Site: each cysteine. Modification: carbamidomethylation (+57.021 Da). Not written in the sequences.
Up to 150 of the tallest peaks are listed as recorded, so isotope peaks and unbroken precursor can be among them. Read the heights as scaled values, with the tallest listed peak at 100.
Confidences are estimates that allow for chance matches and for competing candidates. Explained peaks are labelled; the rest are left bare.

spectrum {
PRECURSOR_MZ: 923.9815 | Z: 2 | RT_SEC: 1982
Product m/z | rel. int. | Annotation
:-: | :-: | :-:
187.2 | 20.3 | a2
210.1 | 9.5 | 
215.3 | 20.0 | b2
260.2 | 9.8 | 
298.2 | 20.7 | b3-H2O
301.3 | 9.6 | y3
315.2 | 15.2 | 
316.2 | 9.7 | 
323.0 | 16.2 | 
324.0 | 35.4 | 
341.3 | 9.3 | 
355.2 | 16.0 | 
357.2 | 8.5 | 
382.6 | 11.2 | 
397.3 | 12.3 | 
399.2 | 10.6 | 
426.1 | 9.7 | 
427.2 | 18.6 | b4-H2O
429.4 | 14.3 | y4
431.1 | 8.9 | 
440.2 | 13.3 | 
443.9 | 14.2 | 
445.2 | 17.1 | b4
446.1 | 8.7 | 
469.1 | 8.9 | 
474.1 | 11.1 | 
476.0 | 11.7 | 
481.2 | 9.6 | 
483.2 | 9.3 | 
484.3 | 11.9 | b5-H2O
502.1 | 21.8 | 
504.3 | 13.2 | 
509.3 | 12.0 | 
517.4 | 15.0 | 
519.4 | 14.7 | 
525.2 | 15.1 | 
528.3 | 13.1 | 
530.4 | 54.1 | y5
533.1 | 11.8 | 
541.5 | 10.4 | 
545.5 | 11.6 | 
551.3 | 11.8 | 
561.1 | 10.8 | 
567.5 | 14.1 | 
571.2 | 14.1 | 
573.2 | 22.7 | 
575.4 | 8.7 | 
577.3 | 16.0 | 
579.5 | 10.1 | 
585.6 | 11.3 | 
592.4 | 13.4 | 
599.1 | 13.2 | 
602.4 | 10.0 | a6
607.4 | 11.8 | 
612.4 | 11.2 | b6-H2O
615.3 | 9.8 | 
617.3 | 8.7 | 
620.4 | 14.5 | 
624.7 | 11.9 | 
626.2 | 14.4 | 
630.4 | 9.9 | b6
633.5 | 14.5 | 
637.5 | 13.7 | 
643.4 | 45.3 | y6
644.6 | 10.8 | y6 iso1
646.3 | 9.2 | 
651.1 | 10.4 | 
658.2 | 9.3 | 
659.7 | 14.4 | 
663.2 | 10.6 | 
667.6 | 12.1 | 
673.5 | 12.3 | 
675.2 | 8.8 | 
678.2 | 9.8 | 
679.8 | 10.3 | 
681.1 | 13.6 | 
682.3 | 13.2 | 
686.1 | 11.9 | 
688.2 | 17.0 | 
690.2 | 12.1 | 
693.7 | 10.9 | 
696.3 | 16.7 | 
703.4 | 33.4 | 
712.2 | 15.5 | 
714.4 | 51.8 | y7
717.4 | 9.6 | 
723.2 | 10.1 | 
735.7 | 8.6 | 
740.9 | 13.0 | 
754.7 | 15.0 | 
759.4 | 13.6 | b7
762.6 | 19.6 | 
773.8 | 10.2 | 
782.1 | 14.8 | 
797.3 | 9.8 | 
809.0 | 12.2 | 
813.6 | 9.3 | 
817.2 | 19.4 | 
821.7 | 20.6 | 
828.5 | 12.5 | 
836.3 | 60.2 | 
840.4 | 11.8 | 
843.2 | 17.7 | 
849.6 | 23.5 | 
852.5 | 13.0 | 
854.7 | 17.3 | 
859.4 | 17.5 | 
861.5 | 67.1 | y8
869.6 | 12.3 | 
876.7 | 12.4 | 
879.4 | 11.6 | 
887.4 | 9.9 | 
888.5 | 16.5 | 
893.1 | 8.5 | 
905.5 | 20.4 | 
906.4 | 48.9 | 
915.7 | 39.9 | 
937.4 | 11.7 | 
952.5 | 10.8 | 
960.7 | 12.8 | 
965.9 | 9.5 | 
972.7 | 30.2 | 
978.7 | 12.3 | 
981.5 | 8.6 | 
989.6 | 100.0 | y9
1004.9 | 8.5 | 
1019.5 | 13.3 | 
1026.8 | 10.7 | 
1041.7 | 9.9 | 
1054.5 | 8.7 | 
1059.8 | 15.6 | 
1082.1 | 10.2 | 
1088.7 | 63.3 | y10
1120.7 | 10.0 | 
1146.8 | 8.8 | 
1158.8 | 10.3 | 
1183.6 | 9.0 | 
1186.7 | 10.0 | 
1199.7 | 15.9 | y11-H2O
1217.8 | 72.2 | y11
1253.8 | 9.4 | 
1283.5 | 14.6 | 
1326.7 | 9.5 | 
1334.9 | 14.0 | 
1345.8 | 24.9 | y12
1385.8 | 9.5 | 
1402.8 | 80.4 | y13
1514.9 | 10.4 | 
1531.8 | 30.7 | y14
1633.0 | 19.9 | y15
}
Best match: TLTEGQEVQFAITQGPK
Confidence: very strong, 99%
Mods: none | Chemical formula: C81H131N21O28 | Calculated mass: 1845.9472 Da | Backbone bonds with an ion: 13 of 16 | Observed mass: 1845.948 Da | Order taken from the database: T1-L2, G15-K17

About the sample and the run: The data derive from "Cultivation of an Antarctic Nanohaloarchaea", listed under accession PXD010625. The sample: run type: fraction series; organism: Candidatus Nanohaloarchaeum antarcticus with Halorubrum lacusprofundi (enrichment co-culture); material: cells (whole cell protein extract); extract: SDS-PAGE gel slice, in-gel trypsin digest; fraction: gel slice above 315 kDa. The protease here was trypsin. Which instrument? Orbitrap Fusion Lumos. Fragment m/z values are accurate only to about 0.5.